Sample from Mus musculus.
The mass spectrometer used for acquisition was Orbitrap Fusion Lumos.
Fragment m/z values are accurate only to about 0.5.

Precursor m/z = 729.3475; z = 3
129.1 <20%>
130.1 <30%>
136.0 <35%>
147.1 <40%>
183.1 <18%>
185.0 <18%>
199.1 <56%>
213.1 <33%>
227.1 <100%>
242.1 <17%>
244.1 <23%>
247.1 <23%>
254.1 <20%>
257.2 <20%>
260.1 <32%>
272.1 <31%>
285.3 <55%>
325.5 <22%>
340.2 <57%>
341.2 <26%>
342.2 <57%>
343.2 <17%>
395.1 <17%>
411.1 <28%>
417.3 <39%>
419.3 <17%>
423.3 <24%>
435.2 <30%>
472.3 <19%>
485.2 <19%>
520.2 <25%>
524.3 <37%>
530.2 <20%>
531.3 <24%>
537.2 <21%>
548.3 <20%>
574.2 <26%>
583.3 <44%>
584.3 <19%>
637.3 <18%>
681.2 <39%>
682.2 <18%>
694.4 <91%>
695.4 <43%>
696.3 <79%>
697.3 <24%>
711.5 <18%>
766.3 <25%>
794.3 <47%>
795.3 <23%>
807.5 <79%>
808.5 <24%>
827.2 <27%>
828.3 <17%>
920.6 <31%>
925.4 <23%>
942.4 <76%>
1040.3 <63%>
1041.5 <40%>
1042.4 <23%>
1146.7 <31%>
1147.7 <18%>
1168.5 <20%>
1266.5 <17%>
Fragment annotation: y1 = 147.1; y2 = 260.1; y3 = 423.3; y4 = 524.3; y5 = 637.3; y6 = 694.4; y7 = 807.5; y8 = 920.6; y10 = 1146.7; y10++ = 574.2; b2 = 285.3; b3 = 342.2; b6 = 681.2; b7 = 794.3; b8 = 925.4; b9 = 1040.3; b11 = 1266.5; y1-H2O = 129.1; b4-H3PO4 = 411.1; b6-H3PO4 = 583.3; b10-H3PO4++ = 520.2; b11-H3PO4 = 1168.5; a2 = 257.2; a7 or b14-H2O++ = 766.3; immonium Y = 136.0; b6-H3PO4 13C = 584.3; b6 13C = 682.2; y6 13C = 695.4; b7 13C = 795.3; y7 13C = 808.5; b9 13C = 1041.5; y10 13C = 1147.7
Ranked matches:
- HFGS(+79.97)GDLMDPELLGLTYIK (prob. 99%)
Elemental formula: C96H149N22O32PS
Monoisotopic mass: 2185.0167 Da
Error: +1.8 ppm
Organism: Mus musculus
Neutral mass: 2185.021 Da